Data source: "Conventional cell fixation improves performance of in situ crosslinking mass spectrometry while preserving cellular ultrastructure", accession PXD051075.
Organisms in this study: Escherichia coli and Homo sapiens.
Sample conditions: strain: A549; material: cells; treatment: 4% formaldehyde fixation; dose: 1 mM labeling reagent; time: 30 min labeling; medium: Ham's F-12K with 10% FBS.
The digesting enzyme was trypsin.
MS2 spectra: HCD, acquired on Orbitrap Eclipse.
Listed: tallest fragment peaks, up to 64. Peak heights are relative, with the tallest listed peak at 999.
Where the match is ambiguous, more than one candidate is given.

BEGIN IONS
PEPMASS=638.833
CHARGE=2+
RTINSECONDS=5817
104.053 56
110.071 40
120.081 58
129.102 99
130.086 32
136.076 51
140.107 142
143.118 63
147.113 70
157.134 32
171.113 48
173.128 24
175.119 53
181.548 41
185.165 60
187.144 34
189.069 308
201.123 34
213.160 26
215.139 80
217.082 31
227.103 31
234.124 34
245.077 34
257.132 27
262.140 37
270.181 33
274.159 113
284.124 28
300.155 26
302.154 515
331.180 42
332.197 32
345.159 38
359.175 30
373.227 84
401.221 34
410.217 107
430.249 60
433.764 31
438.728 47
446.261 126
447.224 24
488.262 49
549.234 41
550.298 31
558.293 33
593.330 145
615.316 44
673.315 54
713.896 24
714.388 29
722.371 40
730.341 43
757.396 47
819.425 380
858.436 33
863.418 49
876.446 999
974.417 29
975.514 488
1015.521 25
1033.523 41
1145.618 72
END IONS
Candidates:
1. MGIVGPEFK(prop)DK (strong)
Molecular formula: C58H93N13O17S
Theoretical neutral mass: 1275.6533 Da
Share of listed intensity explained: 78%
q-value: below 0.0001
From protein: Plectin (PLEC, Q15149)
Location: 4130-4140
Organism: Homo sapiens
Observed mass: 1275.651 Da
Stretches of unproven order: none
Annotated peaks: 876.446 is y7; 302.154 is b3; 975.514 is y8; 819.425 is y6; 189.069 is b2; 593.330 is y4; 446.261 is y3; 274.159 is a3; 410.217 is y6(2+); 129.102 is y1-H2O; 373.227 is a4; 1145.618 is y10; 147.113 is y1; 143.118 is int. GI-CO; 185.165 is int. IV-CO; 120.081 is F immonium; 104.053 is M immonium; 673.315 is int. PEFK(prop)D; 488.262 is y8(2+); 171.113 is int. GI; 438.728 is y7(2+); 722.371 is y5; 262.140 is y2; 401.221 is b4; 558.293 is int. PEFK(prop); 270.181 is int. GIV; 858.436 is y7-H2O; 130.086 is y1-NH3; 332.197 is int. FK(prop); 227.103 is int. PE; 284.124 is int. GPE; 300.155 is int. K(prop)D; 213.160 is int. IV; 1015.521 is b9; 447.224 is int. FK(prop)D